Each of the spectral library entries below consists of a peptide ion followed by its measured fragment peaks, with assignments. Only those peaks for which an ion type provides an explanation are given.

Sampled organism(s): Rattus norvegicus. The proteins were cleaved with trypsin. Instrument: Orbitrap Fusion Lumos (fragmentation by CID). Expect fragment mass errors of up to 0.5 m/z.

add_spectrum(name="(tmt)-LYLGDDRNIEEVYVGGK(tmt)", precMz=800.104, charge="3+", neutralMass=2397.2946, peaks=[(490.29, 61, "y3"), (506.25, 20, "b2"), (546.36, 16, "y8-H2O 2+"), (589.42, 42, "y4"), (709.90, 34, "b10 2+"), (746.84, 70, "y11 2+"), (752.46, 39, "y5"), (774.32, 62, "b11 2+"), (791.46, 91, "b5"), (824.03, 43, "b12 2+"), (851.49, 27, "y6"), (890.54, 20, "y14 2+"), (905.58, 100, "b13 2+"), (947.20, 17, "y15 2+"), (954.98, 59, "b14 2+"), (980.52, 17, "y7"), (983.49, 25, "b15 2+"), (1028.45, 47, "y16 2+")])
Posterior probability: 99%

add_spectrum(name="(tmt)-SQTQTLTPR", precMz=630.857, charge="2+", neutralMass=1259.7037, peaks=[(255.17, 7, "y2-NH3"), (272.11, 6, "y2"), (317.20, 6, "b1"), (445.27, 5, "b2"), (486.28, 6, "y4"), (546.27, 4, "b3"), (622.00, 100, "parent-H2O 2+"), (674.26, 6, "b4"), (715.33, 5, "y6"), (757.36, 4, "b5-H2O"), (775.42, 12, "b5"), (816.42, 11, "y7"), (870.41, 4, "b6-H2O"), (888.44, 16, "b6"), (944.54, 11, "y8"), (945.51, 7, "y8 13C"), (971.51, 5, "b7-H2O"), (989.53, 36, "b7")])
Posterior probability: 99%

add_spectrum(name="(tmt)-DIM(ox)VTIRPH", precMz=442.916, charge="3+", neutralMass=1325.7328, peaks=[(303.21, 35, "y5-H2O 2+ or b3 2+"), (312.25, 22, "y5 2+"), (361.87, 17, "y6 2+"), (394.12, 13, "b5-H2O 2+"), (403.31, 58, "b5 2+"), (409.23, 20, "y3"), (436.96, 100, "parent-H2O 3+"), (458.18, 38, "b2"), (522.26, 60, "y4"), (523.20, 16, "y4 13C"), (537.89, 31, "b7 2+"), (586.42, 26, "b8 2+"), (605.26, 55, "b3"), (606.21, 11, "b3 13C"), (623.29, 63, "y5"), (624.26, 15, "y5 13C"), (704.26, 24, "b4"), (722.36, 23, "y6")])
Posterior probability: 99%

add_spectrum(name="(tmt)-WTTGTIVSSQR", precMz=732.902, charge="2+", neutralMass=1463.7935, peaks=[(388.25, 8, "a1"), (416.19, 23, "b1"), (460.27, 8, "y4-NH3"), (477.29, 10, "y4"), (489.34, 9, "a2"), (517.21, 14, "b2"), (576.24, 9, "y5"), (618.33, 17, "b3"), (675.35, 8, "b4"), (689.51, 9, "y6"), (723.90, 100, "parent-H2O 2+"), (776.36, 21, "b5"), (847.48, 24, "y8"), (889.48, 38, "b6"), (948.51, 30, "y9"), (988.56, 49, "b7"), (1049.60, 81, "y10"), (1075.64, 17, "b8"), (1144.68, 8, "b9-H2O"), (1272.70, 7, "b10-H2O"), (1290.70, 13, "b10")])
Posterior probability: 99%